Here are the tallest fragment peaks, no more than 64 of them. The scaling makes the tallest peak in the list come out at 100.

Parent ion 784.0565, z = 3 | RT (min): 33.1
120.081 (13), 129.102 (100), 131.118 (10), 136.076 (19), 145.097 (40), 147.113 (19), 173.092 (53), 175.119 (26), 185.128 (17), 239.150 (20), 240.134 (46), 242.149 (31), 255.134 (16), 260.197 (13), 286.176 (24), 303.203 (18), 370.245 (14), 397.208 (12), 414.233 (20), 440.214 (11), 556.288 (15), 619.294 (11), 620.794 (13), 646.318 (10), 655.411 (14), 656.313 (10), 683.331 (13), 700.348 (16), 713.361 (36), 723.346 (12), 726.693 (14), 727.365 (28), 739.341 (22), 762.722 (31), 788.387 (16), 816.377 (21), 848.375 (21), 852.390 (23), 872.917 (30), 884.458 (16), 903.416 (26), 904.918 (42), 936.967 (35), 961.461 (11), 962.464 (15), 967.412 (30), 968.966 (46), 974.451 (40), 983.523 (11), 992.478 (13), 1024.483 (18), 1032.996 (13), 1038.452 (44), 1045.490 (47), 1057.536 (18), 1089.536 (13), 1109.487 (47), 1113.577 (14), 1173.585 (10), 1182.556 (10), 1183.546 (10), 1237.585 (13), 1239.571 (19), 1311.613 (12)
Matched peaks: 147.113 [y1 +K] | 723.346 [y6] | 852.390 [y7 +E] | 967.412 [y8 +D] | 1038.452 [y9 +A] | 1109.487 [y10 +A] | 1237.585 [y11 +K] | 619.294 [y11++] | 848.375 [y15++] | 904.918 [y16++ +L] | 968.966 [y17++ +K] | 1032.996 [y18++ +Q] | 1089.536 [y19++ +L] | 726.693 [y19+++] | 173.092 [b2 +TA] | 286.176 [b3 +L] | 414.233 [b4 +Q] | 655.411 [b6 +KL] | 1113.577 [b10] | 129.102 [y1-H2O] | 788.387 [y7-CH4SO] | 903.416 [y8-CH4SO] | 974.451 [y9-CH4SO] | 1045.490 [y10-CH4SO] | 1173.585 [y11-CH4SO] | 816.377 [y15-CH4SO++] | 872.917 [y16-CH4SO++] | 936.967 [y17-CH4SO++] | 1024.483 [y18-NH3++] | 1057.536 [y19-CH4SO++] | 397.208 [b4-NH3] | 145.097 [a2] | 762.722 [prec-CH4SO+++] | 370.245 [internal LQK]
Peptide matches: {"TALQKLEEAEKAADESERGM(ox)K": "99%"}
Modified residues: oxidation on M20
Elemental formula: C96H164N28O38S
Monoisotopic mass: 2349.1482 Da
Precursor error: -0.2 ppm
Matched intensity: 64%
Bonds covered: 12 of 20
Observed mass: 2349.148 Da
Residues whose order the peaks leave open: T1-A2, E7-E10, S16-M20

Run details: Taxon: Homo sapiens. Sample details: clinical group: histologically normal; time: adult; material: natural killer cells; extract: basic reversed-phase peptide fractionation; method: basic reversed-phase fractionation, LTQ Orbitrap Elite; fraction: 17. Dissociation method: HCD.